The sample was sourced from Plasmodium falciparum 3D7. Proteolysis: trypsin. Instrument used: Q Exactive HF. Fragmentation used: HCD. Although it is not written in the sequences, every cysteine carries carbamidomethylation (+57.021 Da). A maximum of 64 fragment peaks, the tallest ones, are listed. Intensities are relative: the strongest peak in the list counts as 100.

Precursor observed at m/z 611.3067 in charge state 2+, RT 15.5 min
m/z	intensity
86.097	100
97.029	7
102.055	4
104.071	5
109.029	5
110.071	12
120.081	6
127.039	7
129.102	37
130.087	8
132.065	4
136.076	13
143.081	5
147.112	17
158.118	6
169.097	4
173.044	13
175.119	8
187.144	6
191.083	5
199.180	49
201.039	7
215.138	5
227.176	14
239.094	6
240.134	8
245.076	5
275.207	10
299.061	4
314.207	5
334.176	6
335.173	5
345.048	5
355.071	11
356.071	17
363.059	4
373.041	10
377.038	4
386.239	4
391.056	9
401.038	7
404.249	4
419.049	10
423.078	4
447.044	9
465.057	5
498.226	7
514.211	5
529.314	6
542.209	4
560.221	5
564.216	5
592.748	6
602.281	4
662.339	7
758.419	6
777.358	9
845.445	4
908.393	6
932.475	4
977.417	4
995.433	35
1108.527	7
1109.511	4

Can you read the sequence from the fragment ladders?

Precursor neutral mass is 1220.599 Da (m/z 611.3067, charge state 2+).

y series, C-terminal end first, starting from the mass of water plus a proton (19.018):
y1 147.112: +128.094 = K
y2 275.207: +128.095 = K
y3 404.249: +129.042 = E
y5 662.339: +258.090 = a gap consistent with E + E
y6 777.358: +115.019 = D
y7 908.393: +131.035 = M
y8 995.433: +87.040 = S
y9 1108.527: +113.094 = L/I
What is left from the last y ion to MH+: 113.08 = L/I

b series from the N-terminal end, starting value H+ (1.007):
b2 227.176: +226.169 = a gap consistent with L/I + L/I
b3 314.207: +87.031 = S

The steps fix LLSMD<258.090>EKK, where a mass stands for residues that they leave open. Read L as L or I.

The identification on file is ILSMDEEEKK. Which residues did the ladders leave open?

258.090: EE, 258.085 by calculation
Total: 1220.596 Da calculated, 1220.599 Da from the precursor.

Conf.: 0.99
Assignments: 86.097 imm(L/I); 102.055 imm(E); 129.102 y1-H2O+; 130.087 y1-NH3+; 147.112 y1+; 199.180 a2+; 227.176 b2+; 245.076 internal DE; 275.207 y2+; 314.207 b3+; 386.239 y3-H2O+; 404.249 y3+; 498.226 y8++; 662.339 y5+; 777.358 y6+; 908.393 y7+; 977.417 y8-H2O+; 995.433 y8+; 1108.527 y9+